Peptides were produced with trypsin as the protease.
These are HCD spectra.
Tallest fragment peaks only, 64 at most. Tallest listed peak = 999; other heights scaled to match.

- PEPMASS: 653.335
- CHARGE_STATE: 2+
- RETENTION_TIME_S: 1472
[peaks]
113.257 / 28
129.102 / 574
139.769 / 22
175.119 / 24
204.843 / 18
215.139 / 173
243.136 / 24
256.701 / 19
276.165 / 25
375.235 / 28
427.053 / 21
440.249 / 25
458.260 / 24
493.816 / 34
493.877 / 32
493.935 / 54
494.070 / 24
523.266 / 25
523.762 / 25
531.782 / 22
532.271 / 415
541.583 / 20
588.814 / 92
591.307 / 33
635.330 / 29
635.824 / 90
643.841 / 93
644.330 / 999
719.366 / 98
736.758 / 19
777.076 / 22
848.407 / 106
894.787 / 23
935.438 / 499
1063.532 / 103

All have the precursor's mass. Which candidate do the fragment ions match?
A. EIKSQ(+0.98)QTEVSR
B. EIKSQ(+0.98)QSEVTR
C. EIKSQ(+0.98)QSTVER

Candidate B: EIKSQ(+0.98)QSEVTR. Counting the matched b and y ions gives 10 for A, 12 for B and 10 for C.

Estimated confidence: 98%
Fragment assignments: [(175.119, "y1 +R"), (276.165, "y2 +T"), (375.235, "y3 +V"), (591.307, "y5 +SE"), (719.366, "y6 +Q"), (848.407, "y7 +Q(+0.98)"), (935.438, "y8 +S"), (1063.532, "y9 +K"), (532.271, "y9++"), (588.814, "y10++ +I"), (243.136, "b2 +EI"), (458.260, "b4 +KS"), (523.266, "y9-H2O++"), (523.762, "y9-NH3++"), (440.249, "b4-H2O"), (215.139, "a2"), (644.330, "precursor-H2O++")]